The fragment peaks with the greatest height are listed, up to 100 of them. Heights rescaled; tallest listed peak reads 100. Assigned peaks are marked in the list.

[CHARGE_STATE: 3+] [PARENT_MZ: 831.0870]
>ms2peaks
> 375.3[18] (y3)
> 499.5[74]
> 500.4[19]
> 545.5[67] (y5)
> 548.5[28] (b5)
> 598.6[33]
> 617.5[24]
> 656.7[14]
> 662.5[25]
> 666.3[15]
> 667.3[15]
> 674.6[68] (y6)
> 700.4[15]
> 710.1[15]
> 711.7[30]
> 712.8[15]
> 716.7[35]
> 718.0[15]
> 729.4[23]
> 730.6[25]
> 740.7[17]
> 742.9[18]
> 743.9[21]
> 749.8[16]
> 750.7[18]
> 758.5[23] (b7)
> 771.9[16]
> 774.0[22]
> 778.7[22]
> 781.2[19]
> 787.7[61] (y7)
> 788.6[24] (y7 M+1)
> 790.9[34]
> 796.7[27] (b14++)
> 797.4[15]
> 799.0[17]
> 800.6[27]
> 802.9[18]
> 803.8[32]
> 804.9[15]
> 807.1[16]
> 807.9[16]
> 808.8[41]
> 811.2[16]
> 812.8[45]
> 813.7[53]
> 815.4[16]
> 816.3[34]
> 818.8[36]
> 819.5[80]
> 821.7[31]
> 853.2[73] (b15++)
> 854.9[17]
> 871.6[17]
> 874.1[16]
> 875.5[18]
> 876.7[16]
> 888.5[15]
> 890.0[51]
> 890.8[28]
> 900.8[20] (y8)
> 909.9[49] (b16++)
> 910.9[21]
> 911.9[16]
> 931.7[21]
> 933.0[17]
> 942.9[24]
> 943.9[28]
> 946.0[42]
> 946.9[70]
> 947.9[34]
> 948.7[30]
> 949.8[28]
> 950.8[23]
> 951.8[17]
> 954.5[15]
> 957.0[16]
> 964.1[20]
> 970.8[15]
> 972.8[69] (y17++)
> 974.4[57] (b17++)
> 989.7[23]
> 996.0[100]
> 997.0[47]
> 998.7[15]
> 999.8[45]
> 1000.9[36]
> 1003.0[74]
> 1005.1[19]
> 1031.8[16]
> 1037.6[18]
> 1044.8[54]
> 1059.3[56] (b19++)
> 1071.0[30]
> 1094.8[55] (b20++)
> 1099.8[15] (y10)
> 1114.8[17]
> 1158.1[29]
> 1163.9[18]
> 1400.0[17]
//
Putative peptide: MSSLEPIDYDQIAQLLEGLAER
How sure: strong, 90%
Modified residues: none | Intensity explained: 24% | Bond coverage: 9 of 21 | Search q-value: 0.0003 | From protein: Glutamate--cysteine ligase (SELMODRAFT_232900, D8S150) | Location: 37-58 | Measured neutral mass: 2490.239 Da | Residues whose order the peaks leave open: M1-E5, P6-I7, D8-I12, A13-Q14, G18-L19, E21-R22

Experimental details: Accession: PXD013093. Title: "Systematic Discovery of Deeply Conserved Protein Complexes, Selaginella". Origin (species): Selaginella moellendorffii. Recorded for this sample: run type: fraction series; material: green tissue; extract: native protein extract, size exclusion chromatography; fraction: SEC fraction 20. The proteins were cleaved with trypsin. Mass spectrometer: Orbitrap Fusion Lumos. Expect fragment mass errors of up to 0.5 m/z.